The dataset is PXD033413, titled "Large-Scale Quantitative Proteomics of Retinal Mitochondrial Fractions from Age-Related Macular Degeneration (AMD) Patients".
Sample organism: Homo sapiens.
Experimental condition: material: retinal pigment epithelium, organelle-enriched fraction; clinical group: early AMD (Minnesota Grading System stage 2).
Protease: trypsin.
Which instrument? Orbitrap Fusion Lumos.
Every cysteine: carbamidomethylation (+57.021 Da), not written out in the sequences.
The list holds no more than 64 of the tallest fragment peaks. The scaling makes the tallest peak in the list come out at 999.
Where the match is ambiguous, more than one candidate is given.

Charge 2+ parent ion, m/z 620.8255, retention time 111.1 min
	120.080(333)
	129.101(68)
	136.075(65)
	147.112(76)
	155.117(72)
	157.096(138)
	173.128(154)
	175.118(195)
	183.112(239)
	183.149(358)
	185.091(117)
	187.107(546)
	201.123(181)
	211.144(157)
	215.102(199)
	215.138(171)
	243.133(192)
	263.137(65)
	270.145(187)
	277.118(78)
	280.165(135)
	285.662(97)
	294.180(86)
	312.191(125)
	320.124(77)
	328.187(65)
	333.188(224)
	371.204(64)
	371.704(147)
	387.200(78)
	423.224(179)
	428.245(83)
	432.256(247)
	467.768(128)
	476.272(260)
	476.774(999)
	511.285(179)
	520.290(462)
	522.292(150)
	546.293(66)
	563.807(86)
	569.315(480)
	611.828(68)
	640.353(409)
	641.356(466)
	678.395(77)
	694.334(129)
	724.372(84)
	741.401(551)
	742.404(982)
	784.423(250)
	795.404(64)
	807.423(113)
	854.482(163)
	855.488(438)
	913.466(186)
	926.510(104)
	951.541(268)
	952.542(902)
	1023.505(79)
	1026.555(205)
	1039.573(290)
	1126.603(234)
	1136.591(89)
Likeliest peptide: DVLEYVVFEK (0.99)
PTMs: none
Monoisotopic mass: 1239.6387 Da
Explained intensity: 16%
Bonds covered: 6 of 9
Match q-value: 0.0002
Source protein: Large ribosomal subunit protein mL45 (MRPL45, Q9BRJ2)
Protein's organism: Homo sapiens
Order not fixed by the main ion series: D1-V2, Y5-V6, F8-E9
Peaks accounted for:
m/z 120.080: immonium F
m/z 129.101: y1-H2O
m/z 136.075: immonium Y
m/z 147.112: y1
m/z 187.107: a2
m/z 215.102: b2
m/z 328.187: b3
m/z 423.224: y3
m/z 522.292: y4
m/z 784.423: y6
m/z 913.466: y7
m/z 1026.555: y8